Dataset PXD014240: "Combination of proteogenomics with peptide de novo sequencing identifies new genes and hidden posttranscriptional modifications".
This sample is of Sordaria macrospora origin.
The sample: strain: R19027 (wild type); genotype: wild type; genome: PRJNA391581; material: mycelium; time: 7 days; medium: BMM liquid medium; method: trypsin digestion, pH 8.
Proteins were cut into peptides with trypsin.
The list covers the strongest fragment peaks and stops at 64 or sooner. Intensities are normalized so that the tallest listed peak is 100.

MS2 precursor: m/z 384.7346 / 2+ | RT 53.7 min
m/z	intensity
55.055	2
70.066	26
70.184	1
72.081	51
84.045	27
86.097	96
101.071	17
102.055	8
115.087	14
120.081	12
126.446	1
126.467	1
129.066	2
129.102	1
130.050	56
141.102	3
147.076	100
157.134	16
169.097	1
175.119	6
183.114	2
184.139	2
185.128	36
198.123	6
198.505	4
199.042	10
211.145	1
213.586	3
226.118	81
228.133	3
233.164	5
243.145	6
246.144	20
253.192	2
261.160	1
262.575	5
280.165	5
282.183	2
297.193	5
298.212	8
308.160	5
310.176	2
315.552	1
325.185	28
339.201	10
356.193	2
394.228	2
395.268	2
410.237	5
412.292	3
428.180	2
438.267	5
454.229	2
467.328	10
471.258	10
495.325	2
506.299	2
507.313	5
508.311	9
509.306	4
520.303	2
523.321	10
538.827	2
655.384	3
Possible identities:
1. LALPQVQ (98%)
Modifications: none; Bonds covered: 6 of 6; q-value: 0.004; Organism: Sordaria macrospora; Observed mass: 767.455 Da; Specificity: one end was not made by the enzyme; Order not shown by the fragments: none
Peak labels: {"y1": 147.076, "y2": 246.144, "y4": 471.258, "y6": 655.384, "b2": 185.128, "b3": 298.212, "b4": 395.268, "b5": 523.321, "y1-H2O": 129.066, "y1-NH3": 130.050, "y2-H2O": 228.133, "y3-H2O": 356.193, "y4-NH3": 454.229, "b5-NH3": 506.299, "a2": 157.134, "a5": 495.325, "int(PQ-CO)": 198.123, "int(LP)": 211.145, "int(PQ)": 226.118, "int(ALP)": 282.183, "int(PQV)": 325.185, "int(LPQ)": 339.201, "int(ALPQ)": 410.237, "imm P": 70.066, "imm V": 72.081, "imm Q-NH3": 84.045, "imm L/I": 86.097, "imm Q": 101.071}